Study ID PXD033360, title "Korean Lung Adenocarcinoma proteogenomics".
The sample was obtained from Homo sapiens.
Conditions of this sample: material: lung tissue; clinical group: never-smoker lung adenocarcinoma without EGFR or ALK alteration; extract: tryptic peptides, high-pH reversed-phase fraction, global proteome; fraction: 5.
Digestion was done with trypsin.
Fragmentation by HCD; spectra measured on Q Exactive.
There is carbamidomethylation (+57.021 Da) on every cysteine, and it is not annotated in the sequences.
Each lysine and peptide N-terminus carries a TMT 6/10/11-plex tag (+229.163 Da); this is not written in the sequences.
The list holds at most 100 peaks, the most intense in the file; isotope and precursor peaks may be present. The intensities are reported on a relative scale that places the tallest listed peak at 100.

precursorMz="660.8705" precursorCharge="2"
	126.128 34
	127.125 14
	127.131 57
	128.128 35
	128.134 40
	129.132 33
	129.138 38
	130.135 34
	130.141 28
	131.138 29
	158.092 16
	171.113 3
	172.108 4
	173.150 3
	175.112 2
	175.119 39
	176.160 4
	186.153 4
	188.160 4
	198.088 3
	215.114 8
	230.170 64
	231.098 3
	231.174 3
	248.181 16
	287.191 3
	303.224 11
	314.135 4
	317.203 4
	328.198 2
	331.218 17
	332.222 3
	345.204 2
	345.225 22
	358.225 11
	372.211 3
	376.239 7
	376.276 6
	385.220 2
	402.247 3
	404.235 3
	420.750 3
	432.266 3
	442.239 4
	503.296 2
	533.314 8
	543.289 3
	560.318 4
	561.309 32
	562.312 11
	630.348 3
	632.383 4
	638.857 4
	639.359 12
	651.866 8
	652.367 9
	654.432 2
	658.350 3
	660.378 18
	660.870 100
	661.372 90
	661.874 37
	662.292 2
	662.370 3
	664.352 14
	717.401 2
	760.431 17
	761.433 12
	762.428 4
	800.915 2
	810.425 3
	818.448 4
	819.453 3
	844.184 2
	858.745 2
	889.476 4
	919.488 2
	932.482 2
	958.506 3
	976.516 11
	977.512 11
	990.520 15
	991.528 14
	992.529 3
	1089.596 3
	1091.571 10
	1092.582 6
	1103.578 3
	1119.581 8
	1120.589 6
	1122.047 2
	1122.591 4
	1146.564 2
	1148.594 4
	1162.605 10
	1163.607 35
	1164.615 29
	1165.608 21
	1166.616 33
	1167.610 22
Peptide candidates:
* TTEVTGTGLGR, 99%
Mods: only the fixed ones
Elemental formula: C52[13C]4H98N15[15N]O20
Cleavages seen: 9 of 10
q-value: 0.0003
Taxon: Homo sapiens
Fragment matches:
175.119 y1
345.225 y3
402.247 y4
503.296 y5
560.318 y6
760.431 y8
889.476 y9
990.520 y10
331.218 b1
432.266 b2
561.309 b3
818.448 b6
919.488 b7
976.516 b8
1089.596 b9
158.092 y1-NH3
215.114 y2-NH3
328.198 y3-NH3
385.220 y4-NH3
372.211 y8-NH3(2+)
958.506 b8-H2O
303.224 a1
533.314 a3
651.866 parent-H2O(2+)
660.870 parent(2+)
171.113 GL internal
231.098 TE internal
230.170 whole tag
126.128 reporter
127.125 reporter
127.131 reporter
128.128 reporter
128.134 reporter
129.132 reporter
129.138 reporter
130.135 reporter
130.141 reporter
131.138 reporter
231.174 whole tag isotope
332.222 b1 isotope
562.312 b3 isotope
652.367 parent-H2O(2+) isotope
661.372 parent(2+) isotope
661.874 parent(2+) 2nd isotope
662.370 parent(2+) 3rd isotope
761.433 y8 isotope
819.453 b6 isotope
977.512 b8 isotope
991.528 y10 isotope
992.529 y10 2nd isotope